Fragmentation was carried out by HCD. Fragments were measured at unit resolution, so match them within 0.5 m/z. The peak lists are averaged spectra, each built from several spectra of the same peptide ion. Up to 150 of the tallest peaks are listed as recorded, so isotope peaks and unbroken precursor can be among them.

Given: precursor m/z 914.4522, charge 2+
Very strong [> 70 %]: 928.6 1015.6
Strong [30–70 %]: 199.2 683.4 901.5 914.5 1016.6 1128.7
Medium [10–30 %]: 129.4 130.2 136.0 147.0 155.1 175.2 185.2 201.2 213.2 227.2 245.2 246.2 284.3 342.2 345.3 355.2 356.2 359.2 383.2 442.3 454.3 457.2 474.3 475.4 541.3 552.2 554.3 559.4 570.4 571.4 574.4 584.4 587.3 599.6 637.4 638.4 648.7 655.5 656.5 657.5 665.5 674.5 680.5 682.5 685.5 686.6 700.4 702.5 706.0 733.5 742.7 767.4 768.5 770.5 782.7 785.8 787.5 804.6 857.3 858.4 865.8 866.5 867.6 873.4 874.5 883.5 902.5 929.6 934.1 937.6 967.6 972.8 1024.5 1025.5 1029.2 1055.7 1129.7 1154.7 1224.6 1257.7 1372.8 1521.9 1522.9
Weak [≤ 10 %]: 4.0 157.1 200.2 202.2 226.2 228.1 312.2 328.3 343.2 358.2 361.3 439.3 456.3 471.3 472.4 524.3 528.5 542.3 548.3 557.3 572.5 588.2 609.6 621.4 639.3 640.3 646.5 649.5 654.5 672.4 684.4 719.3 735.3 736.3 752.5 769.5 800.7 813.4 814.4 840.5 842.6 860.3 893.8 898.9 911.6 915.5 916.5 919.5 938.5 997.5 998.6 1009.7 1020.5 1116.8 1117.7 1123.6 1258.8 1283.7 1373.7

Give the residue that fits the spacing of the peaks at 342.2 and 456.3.
A difference of 114.1 is observed; it matches asparagine (N), residue mass 114.0.

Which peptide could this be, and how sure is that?
LLDNDELSPEQVNDVK (firm, 99%)

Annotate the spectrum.
928.6 y8, 1015.6 y9, 1128.7 y10, 683.4 b6-NH3, 199.2 a2, 1016.6 y9 iso1, 929.6 y8 iso1, 147.0 y1, 475.4 y4, 246.2 y2, 227.2 b2, 702.5 y6, 574.4 y5, 554.3 b5-NH3, 700.4 b6, 883.5 b8-NH3, 342.2 b3, 1257.7 y11, 682.5 b6-H2O, 1129.7 y10 iso1, 1372.8 y12, 439.3 b4-NH3, 1373.7 y12 iso1, 456.3 b4, 813.4 b7, 1258.8 y11 iso1, 684.4 b6-NH3 iso1, 361.3 y3, 997.5 b9, 672.4 a6

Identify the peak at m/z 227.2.
Identity of m/z 227.2: b2 - the first 2 residues (LL), charge 1+.

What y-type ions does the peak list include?
y1, y2, y3, y4, y5, y6, y8, y9, y10, y11 and y12.